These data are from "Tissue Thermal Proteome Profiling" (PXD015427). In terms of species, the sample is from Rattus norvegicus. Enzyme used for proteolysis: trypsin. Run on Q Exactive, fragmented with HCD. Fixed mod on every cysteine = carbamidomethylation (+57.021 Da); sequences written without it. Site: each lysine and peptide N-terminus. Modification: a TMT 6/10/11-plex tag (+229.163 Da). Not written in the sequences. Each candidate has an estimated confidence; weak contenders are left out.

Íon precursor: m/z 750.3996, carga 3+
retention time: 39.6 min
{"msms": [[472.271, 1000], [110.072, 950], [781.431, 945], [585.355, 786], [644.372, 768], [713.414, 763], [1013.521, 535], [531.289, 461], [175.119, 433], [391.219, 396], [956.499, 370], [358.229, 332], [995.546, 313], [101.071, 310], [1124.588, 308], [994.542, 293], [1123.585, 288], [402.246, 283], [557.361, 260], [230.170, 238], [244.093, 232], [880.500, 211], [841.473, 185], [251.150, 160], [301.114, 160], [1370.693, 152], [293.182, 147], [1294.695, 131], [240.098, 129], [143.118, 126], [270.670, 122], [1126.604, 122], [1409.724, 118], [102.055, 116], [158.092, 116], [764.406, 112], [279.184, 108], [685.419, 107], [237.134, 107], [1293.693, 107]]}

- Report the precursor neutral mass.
  (m/z − 1.00728) × 3 = 2248.177 Da.

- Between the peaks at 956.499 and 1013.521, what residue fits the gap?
  Measured gap 57.022 versus residue mass 57.021: a match to glycine (G).

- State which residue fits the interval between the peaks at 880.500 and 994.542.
  Observed difference: 114.042. Matching residue: asparagine (N). Residue mass: 114.043.

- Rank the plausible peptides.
  QNLQQDGLENVHLEQVR
Estimated probability: 99%

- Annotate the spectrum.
  y1 (175.119), y3 (402.246), y4 (531.289), y5 (644.372), y6 (781.431), y6 2+ (391.219), y7 (880.500), y8 (994.542), y9 (1123.585), y11 (1293.693), b1 (358.229), b2 (472.271), b3 (585.355), b4 (713.414), b5 (841.473), b6 (956.499), b7 (1013.521), b8 (1126.604), y1-NH3 (158.092), y6-NH3 (764.406), a3 (557.361), a4 (685.419), int VH (237.134), int QD (244.093), int HL (251.150), int QDG (301.114), Q immonium (101.071), E immonium (102.055), H immonium (110.072), cleaved tag (230.170), y8 13C (995.546), y9 13C (1124.588), y11 13C (1294.695)

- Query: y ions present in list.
  y1, y3, y4, y5, y6, y7, y8, y9 and y11.